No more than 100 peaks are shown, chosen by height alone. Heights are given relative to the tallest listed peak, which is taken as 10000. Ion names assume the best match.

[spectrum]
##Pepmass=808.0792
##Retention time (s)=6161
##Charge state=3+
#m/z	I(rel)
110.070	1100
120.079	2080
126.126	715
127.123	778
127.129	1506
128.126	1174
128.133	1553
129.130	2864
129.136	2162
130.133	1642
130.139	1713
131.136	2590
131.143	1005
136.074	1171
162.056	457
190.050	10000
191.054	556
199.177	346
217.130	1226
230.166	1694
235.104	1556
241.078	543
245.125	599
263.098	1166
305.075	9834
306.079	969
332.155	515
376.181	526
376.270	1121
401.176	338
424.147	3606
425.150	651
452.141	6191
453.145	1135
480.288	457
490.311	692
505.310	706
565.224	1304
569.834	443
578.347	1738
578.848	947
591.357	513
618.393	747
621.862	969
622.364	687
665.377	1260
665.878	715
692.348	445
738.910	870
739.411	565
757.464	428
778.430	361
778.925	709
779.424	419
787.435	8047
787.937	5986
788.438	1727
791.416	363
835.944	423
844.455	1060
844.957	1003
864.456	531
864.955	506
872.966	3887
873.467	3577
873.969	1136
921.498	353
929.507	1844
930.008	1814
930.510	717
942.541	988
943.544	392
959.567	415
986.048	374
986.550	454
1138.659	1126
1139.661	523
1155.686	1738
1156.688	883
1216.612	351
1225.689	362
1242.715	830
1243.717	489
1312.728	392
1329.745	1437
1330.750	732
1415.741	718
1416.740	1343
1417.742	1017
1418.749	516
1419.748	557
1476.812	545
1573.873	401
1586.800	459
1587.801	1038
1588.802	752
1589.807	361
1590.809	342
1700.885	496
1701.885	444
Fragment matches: y1 = 376.270, y2 = 505.310, y3 = 618.393, y6 = 959.567, y6++ = 480.288, y8 = 1155.686, y8++ = 578.347, y9 = 1242.715, y9++ = 621.862, y10 = 1329.745, y10++ = 665.377, y11 = 1476.812, y11++ = 738.910, y12 = 1573.873, y12++ = 787.435, y13++ = 844.455, y14++ = 872.966, y15++ = 929.507, y16++ = 986.048, b1 = 190.050, b2 = 305.075, b3 = 452.141, b4 = 565.224, y4-NH3 = 757.464, y6-NH3 = 942.541, y8-NH3 = 1138.659, y8-NH3++ = 569.834, y9-NH3 = 1225.689, y10-NH3 = 1312.728, y12-H2O++ = 778.430, y12-NH3++ = 778.925, y13-NH3++ = 835.944, y14-NH3++ = 864.456, b2-CH4SO = 241.078, a1 = 162.056, a3 = 424.147, internal PF-CO = 217.130, internal FS = 235.104, internal PF = 245.125, internal DF = 263.098, internal PFS = 332.155, internal DFL = 376.181, F immonium = 120.079, cleaved tag = 230.166, reporter ion = 126.126, reporter ion = 127.123, reporter ion = 127.129, reporter ion = 128.126, reporter ion = 128.133, reporter ion = 129.130, reporter ion = 129.136, reporter ion = 130.133, reporter ion = 130.139, reporter ion = 131.136, reporter ion = 131.143, b1 isotope = 191.054, b2 isotope = 306.079, a3 isotope = 425.150, b3 isotope = 453.145, y8++ isotope = 578.848, y9++ isotope = 622.364, y10++ isotope = 665.878, y11++ isotope = 739.411, y12-NH3++ isotope = 779.424, y12++ isotope = 787.937, y12++ 2nd isotope = 788.438, y13++ isotope = 844.957, y14-NH3++ isotope = 864.955, y14++ isotope = 873.467, y14++ 2nd isotope = 873.969, y15++ isotope = 930.008, y15++ 2nd isotope = 930.510, y6-NH3 isotope = 943.544, y16++ isotope = 986.550, y8-NH3 isotope = 1139.661, y8 isotope = 1156.688, y9 isotope = 1243.717, y10 isotope = 1330.750
Call: [Acetyl]-M[Oxidation]DFLLGNPFSSPVGQRIEK[TMT6plex], 99%
PTMs: acetylation on the N-terminus, oxidation on M1 and a TMT 6/10/11-plex tag on K19 | Elemental formula: C106[13C]4H173N26[15N]O32S | Explained intensity: 90% | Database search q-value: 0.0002 | Neutral mass: 2421.216 Da

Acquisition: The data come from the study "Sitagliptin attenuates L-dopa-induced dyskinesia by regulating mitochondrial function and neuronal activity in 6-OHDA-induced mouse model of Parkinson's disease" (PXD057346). Derived from Mus musculus. Recorded for this sample: run type: fraction series; material: striatum; mixed conditions: vehicle + L-dopa and sitagliptin + L-dopa; fraction: fraction 07. Digestion protease: trypsin. Fragment spectra were generated by HCD and measured on Orbitrap Exploris 240.